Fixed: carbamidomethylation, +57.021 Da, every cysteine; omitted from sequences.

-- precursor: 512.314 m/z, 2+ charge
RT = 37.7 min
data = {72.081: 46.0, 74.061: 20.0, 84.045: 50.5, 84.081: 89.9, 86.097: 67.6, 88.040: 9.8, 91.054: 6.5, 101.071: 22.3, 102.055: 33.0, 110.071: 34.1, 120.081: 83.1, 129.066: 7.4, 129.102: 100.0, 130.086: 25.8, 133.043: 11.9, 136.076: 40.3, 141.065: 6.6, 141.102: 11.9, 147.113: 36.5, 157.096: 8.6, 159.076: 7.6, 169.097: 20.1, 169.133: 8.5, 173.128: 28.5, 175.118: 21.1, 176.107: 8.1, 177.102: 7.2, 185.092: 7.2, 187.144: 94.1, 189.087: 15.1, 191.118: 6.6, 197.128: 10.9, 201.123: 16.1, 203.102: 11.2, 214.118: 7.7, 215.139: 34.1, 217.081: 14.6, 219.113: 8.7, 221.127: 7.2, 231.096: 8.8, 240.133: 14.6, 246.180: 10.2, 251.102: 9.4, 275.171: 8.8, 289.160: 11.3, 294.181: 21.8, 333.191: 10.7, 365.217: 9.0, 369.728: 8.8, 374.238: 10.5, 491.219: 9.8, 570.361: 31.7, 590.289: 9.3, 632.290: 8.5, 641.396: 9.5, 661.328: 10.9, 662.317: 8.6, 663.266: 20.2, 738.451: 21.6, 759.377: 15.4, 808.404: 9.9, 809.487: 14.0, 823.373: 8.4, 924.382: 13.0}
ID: TIAPAPVVQK
Estimated confidence: firm
Molecular formula: C47H82N12O13
Explained intensity: 53%
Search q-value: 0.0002
Ion assignments: y(1)-H2O = 129.102; a(2) = 187.144; immonium K-NH3 = 84.081; immonium L/I = 86.097; immonium Q-NH3 = 84.045; immonium V = 72.081; y(1) = 147.113; b(2) = 215.139; y(5) = 570.361; y(1)-NH3 = 130.086; immonium Q = 101.071; y(7) = 738.451; a(1) = 74.061; APA internal = 240.133; y(8) = 809.487; b(2)-H2O = 197.128; y(3) = 374.238; y(6) = 641.396; b(4)-H2O = 365.217; y(2) = 275.171; y(7)++ = 369.728

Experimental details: Species of origin: Mytilus edulis. Recorded for this sample: material: digestive gland mitochondria; extract: phosphoprotein enrichment; treatment: hypoxia-reoxygenation (10 min anoxia, 15 min reoxygenation). enzyme=trypsin. MS instrument: Q Exactive.